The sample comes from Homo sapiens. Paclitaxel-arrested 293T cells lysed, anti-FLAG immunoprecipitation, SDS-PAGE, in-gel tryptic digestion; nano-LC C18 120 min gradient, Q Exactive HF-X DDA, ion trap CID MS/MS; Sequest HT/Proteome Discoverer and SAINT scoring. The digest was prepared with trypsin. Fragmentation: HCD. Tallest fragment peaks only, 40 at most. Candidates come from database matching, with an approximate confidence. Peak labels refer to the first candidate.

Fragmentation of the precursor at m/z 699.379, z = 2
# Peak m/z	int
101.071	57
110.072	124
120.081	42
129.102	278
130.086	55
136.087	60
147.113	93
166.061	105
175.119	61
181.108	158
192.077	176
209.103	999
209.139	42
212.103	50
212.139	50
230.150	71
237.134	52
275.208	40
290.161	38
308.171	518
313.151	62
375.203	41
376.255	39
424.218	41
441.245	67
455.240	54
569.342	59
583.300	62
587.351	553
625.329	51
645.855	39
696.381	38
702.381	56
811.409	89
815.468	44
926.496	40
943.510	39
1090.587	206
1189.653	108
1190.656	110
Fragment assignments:
ion	m/z
immonium Q	101.071
immonium H	110.072
immonium F	120.081
y1-H2O	129.102
y1-NH3	130.086
y1	147.113
a2	181.108
b2	209.103
internal HV-CO	209.139
internal PN	212.103
internal TK-H2O	212.139
internal TK	230.150
internal HV	237.134
y2	275.208
b3-H2O	290.161
b3	308.171
internal PNT	313.151
internal VFQ	375.203
y3	376.255
internal PNTK	441.245
b4	455.240
y5-H2O	569.342
b5	583.300
y5	587.351
b6	696.381
y6	702.381
b7	811.409
y7	815.468
y8-NH3	926.496
y9	1090.587
y10	1189.653
y10 iso1	1190.656
Likeliest peptide: AHVFQIDPNTKK
Probability correct: 99%
Next best: n/a
Molecular formula: C63H100N18O18
Monoisotopic mass: 1396.7463 Da
Intensity explained: 88%
Cleavages seen: 9 of 11
Neutral mass: 1396.743 Da
Stretches of unproven order: A1-H2, P8-N9